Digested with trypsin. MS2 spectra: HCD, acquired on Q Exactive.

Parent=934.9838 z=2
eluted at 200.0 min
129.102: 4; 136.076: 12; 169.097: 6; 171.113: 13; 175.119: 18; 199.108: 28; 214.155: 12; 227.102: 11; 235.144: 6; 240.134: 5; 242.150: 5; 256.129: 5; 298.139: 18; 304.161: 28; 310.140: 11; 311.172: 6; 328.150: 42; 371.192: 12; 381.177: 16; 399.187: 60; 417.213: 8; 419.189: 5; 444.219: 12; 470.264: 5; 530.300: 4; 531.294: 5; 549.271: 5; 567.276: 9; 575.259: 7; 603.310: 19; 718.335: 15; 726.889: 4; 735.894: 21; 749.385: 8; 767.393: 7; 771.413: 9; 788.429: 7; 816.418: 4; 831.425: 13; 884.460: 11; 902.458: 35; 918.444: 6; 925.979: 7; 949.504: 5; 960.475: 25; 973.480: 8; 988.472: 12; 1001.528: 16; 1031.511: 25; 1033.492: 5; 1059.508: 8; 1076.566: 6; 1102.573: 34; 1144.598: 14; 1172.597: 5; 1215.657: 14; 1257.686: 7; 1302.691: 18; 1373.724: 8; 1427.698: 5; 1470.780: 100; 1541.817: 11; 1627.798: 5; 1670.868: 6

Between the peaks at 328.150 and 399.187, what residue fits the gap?
The spacing comes out at 71.037. That corresponds to alanine (A), residue mass 71.037.

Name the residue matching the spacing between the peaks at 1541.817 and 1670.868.
A difference of 129.051 is observed; it matches glutamate (E), residue mass 129.043.

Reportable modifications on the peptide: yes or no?
Nope.

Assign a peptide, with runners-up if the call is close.
1) TPEAPASLTVAIDALDER (confidence 0.99)

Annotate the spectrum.
int AP 169.10; a2 171.11; y1 175.12; b2 199.11; int PE 227.10; int APA 240.13; int PAS 256.13; int PEA 298.14; y2 304.16; b3-H2O 310.14; b3 328.15; a4 371.19; b4-H2O 381.18; b4 399.19; y3 419.19; int PASLT 470.26; b6-H2O 549.27; b6 567.28; y5 603.31; y6 718.34; y14-H2O^2 726.89; y14^2 735.89; b8-H2O 749.39; b8 767.39; y15^2 771.41; y7 831.43; y17^2 884.46; y8 902.46; prec-H2O^2 925.98; b10-H2O 949.50; y9 1001.53; y10 1102.57; y11 1215.66; y12 1302.69; y13 1373.72; y14 1470.78; y15 1541.82; y16 1670.87